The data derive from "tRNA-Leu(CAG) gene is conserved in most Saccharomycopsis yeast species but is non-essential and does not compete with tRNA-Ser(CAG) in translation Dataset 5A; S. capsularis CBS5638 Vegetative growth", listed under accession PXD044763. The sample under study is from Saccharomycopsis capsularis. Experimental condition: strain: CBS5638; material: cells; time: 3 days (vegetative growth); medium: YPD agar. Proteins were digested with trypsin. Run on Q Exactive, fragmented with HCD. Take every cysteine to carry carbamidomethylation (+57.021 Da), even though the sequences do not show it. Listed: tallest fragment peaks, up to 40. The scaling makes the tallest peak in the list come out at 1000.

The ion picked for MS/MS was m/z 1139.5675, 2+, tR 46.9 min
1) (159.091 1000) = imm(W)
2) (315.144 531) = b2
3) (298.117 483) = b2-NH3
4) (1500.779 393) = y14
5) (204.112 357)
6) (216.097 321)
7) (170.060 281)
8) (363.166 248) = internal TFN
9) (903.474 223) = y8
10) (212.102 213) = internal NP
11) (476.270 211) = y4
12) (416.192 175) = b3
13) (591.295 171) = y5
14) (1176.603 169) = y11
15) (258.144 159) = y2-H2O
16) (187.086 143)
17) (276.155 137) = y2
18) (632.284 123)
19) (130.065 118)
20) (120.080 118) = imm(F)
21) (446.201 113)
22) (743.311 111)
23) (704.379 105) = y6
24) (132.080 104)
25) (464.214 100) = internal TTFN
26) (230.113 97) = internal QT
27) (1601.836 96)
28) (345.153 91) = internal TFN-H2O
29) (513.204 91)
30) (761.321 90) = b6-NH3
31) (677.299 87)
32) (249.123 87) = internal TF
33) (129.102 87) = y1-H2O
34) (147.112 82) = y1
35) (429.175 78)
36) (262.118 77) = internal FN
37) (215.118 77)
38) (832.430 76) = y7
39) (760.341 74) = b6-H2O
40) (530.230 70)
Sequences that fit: {"WQTTFNPNLSSVAQLDSIEK": "99%"}
Modified residues: none; Elemental formula: C101H156N26O34; Precursor error: -3.2 ppm; Protein match: Small ribosomal subunit protein uS4m (DASC09_061050, A0AAV5QWC8); Position in protein: 65-84; Precursor neutral mass: 2277.120 Da; Residues the ladder does not order: W1-Q2, T4-N6, P7-L9, S10-V12, S17-I18